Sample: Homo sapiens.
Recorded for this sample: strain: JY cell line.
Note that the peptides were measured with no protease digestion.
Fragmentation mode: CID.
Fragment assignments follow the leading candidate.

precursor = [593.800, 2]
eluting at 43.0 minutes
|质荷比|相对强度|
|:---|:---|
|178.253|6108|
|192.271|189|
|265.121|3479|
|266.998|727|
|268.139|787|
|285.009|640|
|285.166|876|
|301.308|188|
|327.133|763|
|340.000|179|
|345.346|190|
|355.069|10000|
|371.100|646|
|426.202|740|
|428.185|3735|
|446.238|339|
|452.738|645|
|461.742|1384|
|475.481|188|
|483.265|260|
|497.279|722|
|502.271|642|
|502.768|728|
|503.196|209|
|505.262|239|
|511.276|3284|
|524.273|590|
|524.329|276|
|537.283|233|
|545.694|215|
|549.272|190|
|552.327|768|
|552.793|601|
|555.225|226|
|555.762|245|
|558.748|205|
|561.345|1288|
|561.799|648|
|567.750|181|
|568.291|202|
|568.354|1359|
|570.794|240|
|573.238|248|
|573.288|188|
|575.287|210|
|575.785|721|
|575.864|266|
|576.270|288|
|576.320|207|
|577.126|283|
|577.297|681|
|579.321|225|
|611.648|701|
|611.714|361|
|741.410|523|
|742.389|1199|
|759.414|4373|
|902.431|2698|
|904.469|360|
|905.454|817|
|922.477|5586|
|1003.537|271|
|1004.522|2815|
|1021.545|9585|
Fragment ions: 265.121 y2 +VM(ox), 428.185 y3 +Y, 902.431 y7, 285.166 b2 +QR, 483.265 b4 +PT, 759.414 b6 +IY, 922.477 b7 +Y, 461.742 b7++, 1021.545 b8 +V, 511.276 b8++, 573.238 y4-H2O, 268.139 b2-NH3, 579.321 b5-NH3, 741.410 b6-H2O, 742.389 b6-NH3, 904.469 b7-H2O, 905.454 b7-NH3, 452.738 b7-H2O++, 1003.537 b8-H2O, 1004.522 b8-NH3, 502.271 b8-H2O++, 502.768 b8-NH3++, 561.799 p-CH4SO++, 327.133 int. YY, 426.202 int. YYV
Peptide: QRPTIYYVM(ox)
Estimated confidence: near certain
Mods: oxidation on M9; Chemical formula: C54H83N13O15S; Calculated monoisotopic mass: 1185.5852 Da; Matched intensity: 60%; Bond coverage: 5 of 8; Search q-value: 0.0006; Protein: Ornithine decarboxylase (ODC1, P11926); Taxon: Homo sapiens; Measured neutral mass: 1185.585 Da